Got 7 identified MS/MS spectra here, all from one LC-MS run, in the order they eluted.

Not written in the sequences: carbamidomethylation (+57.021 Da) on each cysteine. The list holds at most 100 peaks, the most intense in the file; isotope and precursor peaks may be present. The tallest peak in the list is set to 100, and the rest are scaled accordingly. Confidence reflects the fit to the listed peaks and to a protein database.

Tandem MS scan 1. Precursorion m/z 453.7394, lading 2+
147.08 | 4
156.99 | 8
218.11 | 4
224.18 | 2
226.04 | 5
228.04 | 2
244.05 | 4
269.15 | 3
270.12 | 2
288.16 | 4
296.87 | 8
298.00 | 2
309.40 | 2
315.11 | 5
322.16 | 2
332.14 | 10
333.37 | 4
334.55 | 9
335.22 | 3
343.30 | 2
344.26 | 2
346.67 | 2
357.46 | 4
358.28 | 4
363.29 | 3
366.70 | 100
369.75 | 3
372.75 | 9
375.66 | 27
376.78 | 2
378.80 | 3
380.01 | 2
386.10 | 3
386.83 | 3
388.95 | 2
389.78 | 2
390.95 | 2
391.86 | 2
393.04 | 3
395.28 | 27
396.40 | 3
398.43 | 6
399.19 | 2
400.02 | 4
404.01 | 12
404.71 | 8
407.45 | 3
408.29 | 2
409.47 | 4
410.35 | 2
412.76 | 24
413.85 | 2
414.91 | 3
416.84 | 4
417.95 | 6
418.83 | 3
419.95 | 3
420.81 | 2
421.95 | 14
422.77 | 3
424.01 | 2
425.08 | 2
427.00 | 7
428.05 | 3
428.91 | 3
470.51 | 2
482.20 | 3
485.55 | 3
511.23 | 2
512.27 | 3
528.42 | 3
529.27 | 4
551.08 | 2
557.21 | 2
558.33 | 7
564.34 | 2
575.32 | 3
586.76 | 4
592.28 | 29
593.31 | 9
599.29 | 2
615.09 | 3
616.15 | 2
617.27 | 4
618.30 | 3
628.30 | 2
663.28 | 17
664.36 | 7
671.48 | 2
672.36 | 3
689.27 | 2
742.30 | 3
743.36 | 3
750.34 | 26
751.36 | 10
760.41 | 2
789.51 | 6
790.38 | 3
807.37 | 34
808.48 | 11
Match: VGSAM[+15.9949]INAK - confident, 99%
Precursor error: +0.2 ppm; Residues whose order the peaks leave open: M5-I6
Annotated peaks: 366.70 (y7-H2O++) | 807.37 (y8) | 592.28 (y5) | 395.28 (y8-H2O++) | 375.66 (y7++) | 750.34 (y7) | 663.28 (y6) | 808.48 (y8 M+1) | 332.14 (y3) | 751.36 (y7 M+1) | 593.31 (y5 M+1) | 296.87 (y5++) | 156.99 (b2) | 664.36 (y6 M+1) | 226.04 (b3-H2O) | 244.05 (b3) | 218.11 (y2) | 147.08 (y1) | 742.30 (b8-H2O) | 760.41 (b8) | 689.27 (b7) | 557.21 (b6-H2O)

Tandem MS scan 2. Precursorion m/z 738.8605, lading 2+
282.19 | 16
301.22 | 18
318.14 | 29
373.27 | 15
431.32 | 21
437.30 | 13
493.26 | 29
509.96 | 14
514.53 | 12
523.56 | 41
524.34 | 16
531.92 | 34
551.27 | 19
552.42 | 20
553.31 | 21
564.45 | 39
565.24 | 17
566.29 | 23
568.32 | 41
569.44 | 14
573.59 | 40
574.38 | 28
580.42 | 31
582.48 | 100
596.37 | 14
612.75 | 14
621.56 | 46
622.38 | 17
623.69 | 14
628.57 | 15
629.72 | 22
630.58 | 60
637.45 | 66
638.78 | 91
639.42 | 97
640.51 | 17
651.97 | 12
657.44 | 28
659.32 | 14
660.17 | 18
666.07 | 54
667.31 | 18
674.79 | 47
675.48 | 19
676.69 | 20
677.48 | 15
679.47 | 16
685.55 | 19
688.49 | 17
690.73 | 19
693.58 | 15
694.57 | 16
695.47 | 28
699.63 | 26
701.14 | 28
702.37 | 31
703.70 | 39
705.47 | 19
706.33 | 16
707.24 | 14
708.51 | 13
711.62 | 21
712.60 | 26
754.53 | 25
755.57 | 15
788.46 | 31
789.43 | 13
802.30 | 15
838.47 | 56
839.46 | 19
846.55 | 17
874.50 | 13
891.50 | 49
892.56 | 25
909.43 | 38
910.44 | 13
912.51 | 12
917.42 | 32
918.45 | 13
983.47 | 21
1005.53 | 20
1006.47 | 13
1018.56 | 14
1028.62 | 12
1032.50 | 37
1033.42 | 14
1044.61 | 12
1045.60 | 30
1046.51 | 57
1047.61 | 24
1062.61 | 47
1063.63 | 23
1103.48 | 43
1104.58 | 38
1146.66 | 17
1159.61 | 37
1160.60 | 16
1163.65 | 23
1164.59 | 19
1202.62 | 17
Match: AEITGNHDAHLNGK - confident, 99%
Precursor error: -3.6 ppm; Residues whose order the peaks leave open: none
Annotated peaks: 582.48 (y11++) | 639.42 (y6) | 638.78 (y12++) | 637.45 (b12++) | 1046.51 (b10) | 838.47 (b8) | 666.07 (b13++) | 891.50 (y8) | 1062.61 (y10) | 568.32 (y5 or b6-H2O) | 703.70 (y13++) | 909.43 (b9) | 1159.61 (b11) | 531.92 (y10++) | 580.42 (b11++) | 318.14 (y3) | 892.56 (y8 M+1) | 754.53 (y7) | 1047.61 (b10 M+1) | 1063.63 (y10 M+1) | 1163.65 (y11) | 431.32 (y4) | 1005.53 (y9) | 839.46 (b8 M+1) | 1164.59 (y11 M+1) | 301.22 (y3-NH3) | 640.51 (y6 M+1) | 1160.60 (b11 M+1) | 755.57 (y7 M+1) | 1006.47 (y9 M+1) | 874.50 (y8-NH3) | 910.44 (b9 M+1)

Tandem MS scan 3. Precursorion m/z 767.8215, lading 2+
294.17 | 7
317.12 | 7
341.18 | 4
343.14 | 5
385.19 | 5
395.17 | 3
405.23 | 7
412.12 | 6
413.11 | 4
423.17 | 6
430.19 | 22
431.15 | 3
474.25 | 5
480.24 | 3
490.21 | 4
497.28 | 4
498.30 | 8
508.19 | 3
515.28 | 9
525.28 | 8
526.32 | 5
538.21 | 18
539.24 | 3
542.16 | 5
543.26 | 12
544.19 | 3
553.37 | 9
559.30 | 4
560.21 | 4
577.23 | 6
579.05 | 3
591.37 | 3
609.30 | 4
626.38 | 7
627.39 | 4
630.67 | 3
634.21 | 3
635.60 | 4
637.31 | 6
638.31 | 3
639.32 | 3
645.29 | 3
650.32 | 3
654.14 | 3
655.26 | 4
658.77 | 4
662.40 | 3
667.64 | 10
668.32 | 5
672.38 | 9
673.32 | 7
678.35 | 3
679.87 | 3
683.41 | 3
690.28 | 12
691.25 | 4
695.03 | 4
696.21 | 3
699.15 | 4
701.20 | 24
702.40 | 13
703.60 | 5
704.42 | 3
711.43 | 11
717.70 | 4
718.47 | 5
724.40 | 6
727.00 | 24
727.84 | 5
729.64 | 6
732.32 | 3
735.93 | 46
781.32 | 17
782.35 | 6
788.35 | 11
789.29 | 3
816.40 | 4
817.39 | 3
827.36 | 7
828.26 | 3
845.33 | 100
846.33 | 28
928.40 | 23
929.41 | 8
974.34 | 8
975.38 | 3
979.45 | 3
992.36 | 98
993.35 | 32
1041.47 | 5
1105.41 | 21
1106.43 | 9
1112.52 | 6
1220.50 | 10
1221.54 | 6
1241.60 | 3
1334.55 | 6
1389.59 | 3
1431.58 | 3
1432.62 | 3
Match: LSNDIM[+15.9949]GSYDEM[+15.9949]K - confident, 99%
Precursor error: -2.8 ppm; Residues whose order the peaks leave open: M12-K13
Annotated peaks: 845.33 (y7) | 992.36 (y8) | 993.35 (y8 M+1) | 846.33 (y7 M+1) | 701.20 (y5) | 430.19 (b4) | 1105.41 (y9) | 538.21 (y4) | 702.40 (y5 M+1) | 690.28 (b6) | 543.26 (b5) | 788.35 (y6) | 711.43 (y12++) | 667.64 (y11++) | 1220.50 (y10) | 1106.43 (y9 M+1) | 515.28 (a5) | 672.38 (b6-H2O) | 553.37 (y9++) | 525.28 (b5-H2O) | 974.34 (y8-H2O) | 405.23 (y3-H2O) | 294.17 (y2) | 827.36 (y7-H2O) | 1112.52 (b10) | 1334.55 (y11) | 423.17 (y3) | 1221.54 (y10 M+1) | 412.12 (b4-H2O) | 816.40 (b8-H2O) | 691.25 (b6 M+1) | 789.29 (y6 M+1) | 539.24 (y4 M+1) | 431.15 (b4 M+1) | 979.45 (b9-H2O) | 1241.60 (b11) | 544.19 (b5 M+1)

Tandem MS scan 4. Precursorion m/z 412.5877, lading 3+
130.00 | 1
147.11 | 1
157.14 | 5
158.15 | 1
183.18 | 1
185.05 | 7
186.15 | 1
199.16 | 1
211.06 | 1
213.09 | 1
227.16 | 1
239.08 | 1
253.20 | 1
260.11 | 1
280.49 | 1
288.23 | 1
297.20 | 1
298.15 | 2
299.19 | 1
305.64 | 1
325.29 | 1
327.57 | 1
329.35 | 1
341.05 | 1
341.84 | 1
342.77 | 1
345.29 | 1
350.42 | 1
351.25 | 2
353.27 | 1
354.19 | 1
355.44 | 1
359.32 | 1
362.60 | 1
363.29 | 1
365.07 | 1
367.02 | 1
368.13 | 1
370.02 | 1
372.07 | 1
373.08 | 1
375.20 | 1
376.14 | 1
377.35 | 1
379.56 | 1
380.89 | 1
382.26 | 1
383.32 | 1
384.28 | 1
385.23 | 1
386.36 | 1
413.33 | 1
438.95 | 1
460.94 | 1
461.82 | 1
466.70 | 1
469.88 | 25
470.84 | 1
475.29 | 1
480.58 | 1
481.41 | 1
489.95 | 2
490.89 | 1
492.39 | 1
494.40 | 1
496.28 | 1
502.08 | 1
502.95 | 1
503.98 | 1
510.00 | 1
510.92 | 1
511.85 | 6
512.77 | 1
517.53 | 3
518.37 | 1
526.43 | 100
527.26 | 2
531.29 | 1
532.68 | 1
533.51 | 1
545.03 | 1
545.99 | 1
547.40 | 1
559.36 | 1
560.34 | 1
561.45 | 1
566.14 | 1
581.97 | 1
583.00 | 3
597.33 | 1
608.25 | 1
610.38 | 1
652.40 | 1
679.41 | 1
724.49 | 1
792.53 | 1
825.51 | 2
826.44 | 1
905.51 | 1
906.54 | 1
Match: ALLEVIATLHR - fairly confident, 90%
Precursor error: +1.2 ppm; Residues whose order the peaks leave open: E4-R11
Annotated peaks: 469.88 (y8++) | 185.05 (b2) | 517.53 (y9-H2O++) | 583.00 (y10++) | 351.25 (y9+++) | 298.15 (b3)

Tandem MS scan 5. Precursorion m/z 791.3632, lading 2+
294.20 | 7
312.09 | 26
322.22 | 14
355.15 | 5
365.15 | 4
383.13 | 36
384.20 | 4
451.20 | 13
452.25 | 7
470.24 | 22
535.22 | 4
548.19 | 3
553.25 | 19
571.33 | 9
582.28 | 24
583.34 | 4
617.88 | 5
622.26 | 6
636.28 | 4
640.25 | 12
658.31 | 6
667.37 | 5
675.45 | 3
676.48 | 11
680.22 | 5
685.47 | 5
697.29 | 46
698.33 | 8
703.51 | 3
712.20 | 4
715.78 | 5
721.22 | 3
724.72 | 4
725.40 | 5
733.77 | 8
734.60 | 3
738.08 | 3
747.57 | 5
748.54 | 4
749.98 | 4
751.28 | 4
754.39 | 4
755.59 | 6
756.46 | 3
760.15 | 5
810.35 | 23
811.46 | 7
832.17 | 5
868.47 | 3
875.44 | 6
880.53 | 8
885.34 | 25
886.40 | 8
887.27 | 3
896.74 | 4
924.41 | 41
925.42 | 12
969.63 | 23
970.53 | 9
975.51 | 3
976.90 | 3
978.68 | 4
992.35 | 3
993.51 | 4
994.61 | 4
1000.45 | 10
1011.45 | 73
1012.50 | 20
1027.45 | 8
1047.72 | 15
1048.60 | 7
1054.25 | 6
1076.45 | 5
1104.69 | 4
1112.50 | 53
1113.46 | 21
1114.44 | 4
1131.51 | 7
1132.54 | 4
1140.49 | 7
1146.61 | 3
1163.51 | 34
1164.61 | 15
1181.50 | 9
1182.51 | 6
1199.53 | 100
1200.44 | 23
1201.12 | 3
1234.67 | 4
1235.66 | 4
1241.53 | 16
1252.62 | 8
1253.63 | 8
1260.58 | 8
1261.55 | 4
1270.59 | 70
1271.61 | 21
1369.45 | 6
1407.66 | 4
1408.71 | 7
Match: DPVASTSNLDMEFR - confident, 99%
Precursor error: -1.4 ppm; Residues whose order the peaks leave open: P2-V3
Annotated peaks: 1199.53 (y10) | 1011.45 (y8) | 1270.59 (y11) | 1112.50 (y9) | 697.29 (y5) | 924.41 (y7) | 383.13 (b4) | 312.09 (b3) | 885.34 (b9) | 582.28 (y4) | 810.35 (y6) | 1200.44 (y10 M+1) | 470.24 (b5) | 1271.61 (y11 M+1) | 1012.50 (y8 M+1) | 553.25 (b6-H2O) | 322.22 (y2) | 451.20 (y3) | 925.42 (y7 M+1) | 640.25 (b7-H2O) | 676.48 (y12-H2O++) | 1000.45 (b10) | 1181.50 (y10-H2O) | 571.33 (b6) | 698.33 (y5 M+1) | 733.77 (y13++) | 1252.62 (y11-H2O) | 1260.58 (b12) | 886.40 (b9 M+1) | 1131.51 (b11) | 294.20 (b3-H2O) | 811.46 (y6 M+1) | 658.31 (b7) | 355.15 (a4) | 680.22 (y5-NH3) | 1407.66 (b13) | 993.51 (y8-H2O) | 365.15 (b4-H2O) | 1261.55 (b12 M+1) | 384.20 (b4 M+1) | 754.39 (b8-H2O) | 1132.54 (b11 M+1) | 583.34 (y4 M+1) | 868.47 (b9-NH3)

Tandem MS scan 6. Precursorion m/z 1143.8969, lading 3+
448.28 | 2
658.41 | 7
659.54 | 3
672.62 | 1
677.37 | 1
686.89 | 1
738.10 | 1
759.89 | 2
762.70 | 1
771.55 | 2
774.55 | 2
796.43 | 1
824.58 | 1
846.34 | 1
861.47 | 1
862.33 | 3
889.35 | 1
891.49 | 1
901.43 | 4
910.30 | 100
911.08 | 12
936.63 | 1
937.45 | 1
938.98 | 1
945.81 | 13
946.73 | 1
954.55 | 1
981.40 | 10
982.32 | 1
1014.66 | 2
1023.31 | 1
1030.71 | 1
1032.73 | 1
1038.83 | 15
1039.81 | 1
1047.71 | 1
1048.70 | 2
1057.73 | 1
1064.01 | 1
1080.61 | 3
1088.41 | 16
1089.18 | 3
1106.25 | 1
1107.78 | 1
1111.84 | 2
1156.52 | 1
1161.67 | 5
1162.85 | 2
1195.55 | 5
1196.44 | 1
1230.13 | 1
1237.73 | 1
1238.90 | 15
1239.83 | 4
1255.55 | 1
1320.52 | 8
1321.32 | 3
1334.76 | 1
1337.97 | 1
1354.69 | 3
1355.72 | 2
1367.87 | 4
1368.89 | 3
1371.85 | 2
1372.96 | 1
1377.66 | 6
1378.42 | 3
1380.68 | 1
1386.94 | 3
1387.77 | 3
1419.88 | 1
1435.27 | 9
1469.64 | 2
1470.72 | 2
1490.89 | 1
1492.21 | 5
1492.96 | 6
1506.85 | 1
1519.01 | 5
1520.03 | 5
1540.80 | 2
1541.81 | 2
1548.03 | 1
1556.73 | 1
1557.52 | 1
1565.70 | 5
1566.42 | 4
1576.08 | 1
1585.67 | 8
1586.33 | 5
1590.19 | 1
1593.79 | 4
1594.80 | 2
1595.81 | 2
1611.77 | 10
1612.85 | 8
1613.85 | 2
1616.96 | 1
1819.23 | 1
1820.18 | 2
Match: IFGEDDNYSDVVDAAPPTRPGAGAGSVLPLFPGK - fairly confident, 90%
Precursor error: -5.8 ppm; Residues whose order the peaks leave open: I1-F2, G3-N7, S9-V11, P16-R19, G21-L28, P29-K34
Annotated peaks: 910.30 (y19++) | 1088.41 (y23++) | 1038.83 (y22++) | 1238.90 (y26++) | 945.81 (y20++) | 1611.77 (b15) | 981.40 (y21++) | 1585.67 (y32++) | 1612.85 (b15 M+1) | 1320.52 (y27++) | 658.41 (y6) | 1367.87 (y15) | 1593.79 (b15-H2O) | 1386.94 (b28++) | 1080.61 (b20++) | 1354.69 (b12) | 1368.89 (y15 M+1) | 659.54 (y6 M+1) | 1540.80 (b14) | 1469.64 (b13) | 1355.72 (b12 M+1) | 1541.81 (b14 M+1) | 1470.72 (b13 M+1)

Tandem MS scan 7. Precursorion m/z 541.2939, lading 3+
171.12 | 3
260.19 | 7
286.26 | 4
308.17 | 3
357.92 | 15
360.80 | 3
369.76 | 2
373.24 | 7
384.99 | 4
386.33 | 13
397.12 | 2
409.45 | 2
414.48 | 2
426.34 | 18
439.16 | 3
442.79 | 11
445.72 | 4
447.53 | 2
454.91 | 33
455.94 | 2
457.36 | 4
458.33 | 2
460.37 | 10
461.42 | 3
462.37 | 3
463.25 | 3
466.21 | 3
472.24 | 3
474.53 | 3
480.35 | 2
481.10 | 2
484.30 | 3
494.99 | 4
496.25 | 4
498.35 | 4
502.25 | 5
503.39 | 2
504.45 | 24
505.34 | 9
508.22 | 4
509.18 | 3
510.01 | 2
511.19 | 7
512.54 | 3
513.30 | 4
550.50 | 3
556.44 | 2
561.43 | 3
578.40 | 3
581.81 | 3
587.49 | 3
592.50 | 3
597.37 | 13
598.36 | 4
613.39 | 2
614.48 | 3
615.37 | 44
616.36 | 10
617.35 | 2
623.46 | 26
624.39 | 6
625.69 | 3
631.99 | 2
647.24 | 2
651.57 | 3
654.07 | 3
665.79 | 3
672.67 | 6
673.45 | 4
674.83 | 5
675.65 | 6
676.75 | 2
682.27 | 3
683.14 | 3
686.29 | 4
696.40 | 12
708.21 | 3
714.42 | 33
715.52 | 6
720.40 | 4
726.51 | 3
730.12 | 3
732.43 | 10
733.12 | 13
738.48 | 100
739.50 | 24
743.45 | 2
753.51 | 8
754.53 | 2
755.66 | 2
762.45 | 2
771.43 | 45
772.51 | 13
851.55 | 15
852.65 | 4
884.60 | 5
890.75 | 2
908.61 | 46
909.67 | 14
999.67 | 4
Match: SAVDELVGIDYSLLK - confident, 99%
Precursor error: -0.7 ppm; Residues whose order the peaks leave open: S1-A2, V3-D4, S12-L13, L14-K15
Annotated peaks: 738.48 (y6) | 908.61 (y8) | 771.43 (b8) | 615.37 (b6) | 454.91 (y8++) | 714.42 (b7) | 623.46 (y5) | 739.50 (y6 M+1) | 504.45 (y9++) | 426.34 (y7++) | 851.55 (y7) | 357.92 (b7++) | 909.67 (y8 M+1) | 597.37 (b6-H2O) | 386.33 (b8++) | 772.51 (b8 M+1) | 696.40 (b7-H2O) | 442.79 (b9++) | 616.36 (b6 M+1) | 732.43 (y13++) | 460.37 (y4) | 753.51 (b8-H2O) | 373.24 (b4) | 260.19 (y2) | 715.52 (b7 M+1) | 624.39 (y5 M+1) | 502.25 (b5) | 884.60 (b9) | 598.36 (b6-H2O M+1) | 852.65 (y7 M+1) | 461.42 (y4 M+1) | 484.30 (b5-H2O) | 754.53 (b8-H2O M+1)

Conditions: Proteolysis was carried out with trypsin. Fragmentation: CID; instrument: LTQ Orbitrap Velos. Fragment tolerance: 0.5 m/z.